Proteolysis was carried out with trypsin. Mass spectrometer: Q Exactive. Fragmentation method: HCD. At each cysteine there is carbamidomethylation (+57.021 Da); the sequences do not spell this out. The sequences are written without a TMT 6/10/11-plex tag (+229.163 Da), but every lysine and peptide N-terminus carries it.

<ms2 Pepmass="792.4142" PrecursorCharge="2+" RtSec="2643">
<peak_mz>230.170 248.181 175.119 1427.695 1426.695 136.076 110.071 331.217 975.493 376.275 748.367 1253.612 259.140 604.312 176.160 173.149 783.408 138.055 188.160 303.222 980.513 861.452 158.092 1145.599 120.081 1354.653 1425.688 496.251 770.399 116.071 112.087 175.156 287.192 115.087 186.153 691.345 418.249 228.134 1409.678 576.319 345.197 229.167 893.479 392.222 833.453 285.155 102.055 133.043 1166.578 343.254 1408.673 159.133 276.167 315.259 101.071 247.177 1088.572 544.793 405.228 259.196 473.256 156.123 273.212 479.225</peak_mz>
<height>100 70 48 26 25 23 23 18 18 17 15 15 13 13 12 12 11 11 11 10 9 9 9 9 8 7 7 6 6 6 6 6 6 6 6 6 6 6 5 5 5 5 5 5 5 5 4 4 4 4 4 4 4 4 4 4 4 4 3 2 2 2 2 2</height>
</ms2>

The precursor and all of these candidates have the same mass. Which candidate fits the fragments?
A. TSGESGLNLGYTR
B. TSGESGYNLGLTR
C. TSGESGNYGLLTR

A
Matching b and y ions: 16 for A, 11 for B and 11 for C.

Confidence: 99%
What each peak is: imm E (102.055), imm R-NH3 (112.087), imm Y (136.076), y1-NH3 (158.092), y1 (175.119), intact tag (230.170), y2-NH3 (259.140), y2 (276.167), GLN internal (285.155), a1 (303.222), b1 (331.217), b2 (418.249), y4-NH3 (479.225), y4 (496.251), a4 (576.319), b4 (604.312), b5 (691.345), b6 (748.367), precursor-H2O++ (783.408), a7 (833.453), b7 (861.452), y8 (893.479), b8 (975.493), y9 (980.513), b9 (1088.572), b10 (1145.599), y11 (1166.578), y12 (1253.612)